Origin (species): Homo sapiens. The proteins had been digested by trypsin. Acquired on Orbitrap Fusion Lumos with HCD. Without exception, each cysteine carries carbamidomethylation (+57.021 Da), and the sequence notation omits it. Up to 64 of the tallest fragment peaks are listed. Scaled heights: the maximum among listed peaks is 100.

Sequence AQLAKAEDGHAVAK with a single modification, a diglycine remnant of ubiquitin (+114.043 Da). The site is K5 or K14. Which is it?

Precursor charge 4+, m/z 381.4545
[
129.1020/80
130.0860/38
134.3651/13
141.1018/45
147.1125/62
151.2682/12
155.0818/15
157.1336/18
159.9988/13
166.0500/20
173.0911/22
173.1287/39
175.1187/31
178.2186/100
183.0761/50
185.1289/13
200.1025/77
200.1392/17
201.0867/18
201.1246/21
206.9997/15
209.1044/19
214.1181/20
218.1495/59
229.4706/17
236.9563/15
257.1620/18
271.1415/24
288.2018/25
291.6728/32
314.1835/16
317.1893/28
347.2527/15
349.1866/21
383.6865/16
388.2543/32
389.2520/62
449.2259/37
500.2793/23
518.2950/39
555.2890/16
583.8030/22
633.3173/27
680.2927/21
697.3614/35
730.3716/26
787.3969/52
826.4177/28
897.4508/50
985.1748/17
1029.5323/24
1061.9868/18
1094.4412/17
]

K5 fits y1 at 147.1125, y2 at 218.1495 and y9 at 897.4508; the alternative, K14, fails to. The answer is K5, corresponding to AQLAK[GG]AEDGHAVAK.

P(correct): 99%
Fragment assignments: 129.10 y1-H2O | 200.10 b2 | 147.11 y1 | 218.15 y2 | 183.08 b2-NH3 | 897.45 y9 | 130.09 y1-NH3 | 449.23 y9 2+ | 697.36 y7 | 388.25 y4 | 291.67 y6 2+ | 826.42 y8 | 349.19 y7 2+ | 201.12 y2-NH3 | 200.14 y2-H2O